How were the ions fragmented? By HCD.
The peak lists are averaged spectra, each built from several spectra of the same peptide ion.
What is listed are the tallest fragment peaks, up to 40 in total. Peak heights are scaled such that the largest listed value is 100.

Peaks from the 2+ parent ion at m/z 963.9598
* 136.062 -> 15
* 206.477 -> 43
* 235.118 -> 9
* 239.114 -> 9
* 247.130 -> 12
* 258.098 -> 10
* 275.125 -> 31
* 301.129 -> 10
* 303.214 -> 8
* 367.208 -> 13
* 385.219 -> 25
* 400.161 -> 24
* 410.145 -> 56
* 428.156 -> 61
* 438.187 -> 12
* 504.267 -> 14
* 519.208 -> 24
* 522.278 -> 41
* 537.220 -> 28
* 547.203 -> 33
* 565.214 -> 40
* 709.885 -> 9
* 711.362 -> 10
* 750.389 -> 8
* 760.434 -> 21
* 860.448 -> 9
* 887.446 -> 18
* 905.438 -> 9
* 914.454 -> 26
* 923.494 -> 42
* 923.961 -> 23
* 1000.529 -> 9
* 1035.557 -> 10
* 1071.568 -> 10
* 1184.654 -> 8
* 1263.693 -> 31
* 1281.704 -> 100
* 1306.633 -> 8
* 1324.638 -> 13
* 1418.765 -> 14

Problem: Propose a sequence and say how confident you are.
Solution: QYH[+79.9663]HPLAIHLDHHTK
P(correct): 99%

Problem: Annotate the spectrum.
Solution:
367.208: y3-H2O
385.219: y3
504.267: y4-H2O
522.278: y4
709.885: y12++
750.389: y6
887.446: y7
1000.529: y8
1071.568: y9
1184.654: y10
1263.693: y11-H2O
1281.704: y11
1418.765: y12

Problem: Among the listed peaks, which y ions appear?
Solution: y3, y4, y6, y7, y8, y9, y10, y11 and y12.

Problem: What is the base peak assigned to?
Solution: m/z 1281.704 is labelled y11, which refers to the last 11 residues (PLAIHLDHHTK), charge 1+.

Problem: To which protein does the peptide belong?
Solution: D-tagatose-1,6-bisphosphate aldolase subunit GatY (gatY, P0C8J6), residues 72 to 86.

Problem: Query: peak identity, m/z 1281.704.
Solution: Identity of m/z 1281.704: y11 - the last 11 residues (PLAIHLDHHTK), charge 1+.